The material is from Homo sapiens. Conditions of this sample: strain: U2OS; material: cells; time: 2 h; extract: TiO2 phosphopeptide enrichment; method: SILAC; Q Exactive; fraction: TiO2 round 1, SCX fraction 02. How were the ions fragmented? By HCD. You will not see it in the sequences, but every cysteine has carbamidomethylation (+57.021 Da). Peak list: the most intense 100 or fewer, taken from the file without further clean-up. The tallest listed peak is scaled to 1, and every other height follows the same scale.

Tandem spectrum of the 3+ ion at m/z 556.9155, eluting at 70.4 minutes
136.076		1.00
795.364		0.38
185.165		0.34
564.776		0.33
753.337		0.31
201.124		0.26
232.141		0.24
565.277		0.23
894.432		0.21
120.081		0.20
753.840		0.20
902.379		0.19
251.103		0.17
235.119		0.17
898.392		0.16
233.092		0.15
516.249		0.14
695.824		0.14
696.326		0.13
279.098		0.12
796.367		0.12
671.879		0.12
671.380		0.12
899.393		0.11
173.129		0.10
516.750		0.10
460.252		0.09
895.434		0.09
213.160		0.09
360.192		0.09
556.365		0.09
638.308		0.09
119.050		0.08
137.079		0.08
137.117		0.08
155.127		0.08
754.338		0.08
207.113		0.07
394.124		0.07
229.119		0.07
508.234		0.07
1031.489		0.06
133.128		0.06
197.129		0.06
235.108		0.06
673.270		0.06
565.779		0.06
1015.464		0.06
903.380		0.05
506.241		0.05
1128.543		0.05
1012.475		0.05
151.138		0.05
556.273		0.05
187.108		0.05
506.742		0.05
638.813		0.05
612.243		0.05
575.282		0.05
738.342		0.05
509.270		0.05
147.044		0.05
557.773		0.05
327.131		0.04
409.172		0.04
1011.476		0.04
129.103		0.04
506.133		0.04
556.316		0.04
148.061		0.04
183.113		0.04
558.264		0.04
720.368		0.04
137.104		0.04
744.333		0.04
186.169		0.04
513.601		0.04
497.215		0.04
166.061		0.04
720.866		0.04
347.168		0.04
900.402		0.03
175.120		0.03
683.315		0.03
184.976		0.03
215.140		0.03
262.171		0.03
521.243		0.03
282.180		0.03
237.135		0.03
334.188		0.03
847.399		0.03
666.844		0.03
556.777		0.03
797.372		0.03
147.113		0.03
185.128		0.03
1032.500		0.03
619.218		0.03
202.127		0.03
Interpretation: YDDFPHVGYDLDGR
Est. probability: 0.99
Chemical formula: C75H101N19O25 | Calculated mass: 1667.7216 Da | Share of listed intensity explained: 60% | Taxon: Homo sapiens | Residues whose order the peaks leave open: none
Assignments: immonium F at 120.08, immonium Y at 136.08, immonium Y iso1 at 137.08, y1 at 175.12, internal DL-CO at 201.12, internal DL-CO iso1 at 202.13, internal DL at 229.12, y2 at 232.14, internal PH at 235.12, internal HV at 237.14, a2 at 251.10, b2 at 279.10, internal PHV at 334.19, y3 at 347.17, b3 at 394.12, y4 at 460.25, internal DFPH at 497.22, y9(2+) at 516.25, y9(2+) iso1 at 516.75, y10(2+) at 564.78, y10(2+) iso1 at 565.28, y10(2+) iso2 at 565.78, y5 at 575.28, y11(2+) at 638.31, y11(2+) iso1 at 638.81, y12(2+) at 695.82, y12(2+) iso1 at 696.33, y6 at 738.34, y13-H2O(2+) at 744.33, y13(2+) at 753.34, y13(2+) iso1 at 753.84, y13(2+) iso2 at 754.34, y7 at 795.36, y7 iso1 at 796.37, y7 iso2 at 797.37, y8 at 894.43, y8 iso1 at 895.43, y9 at 1031.49, y9 iso1 at 1032.50, y10 at 1128.54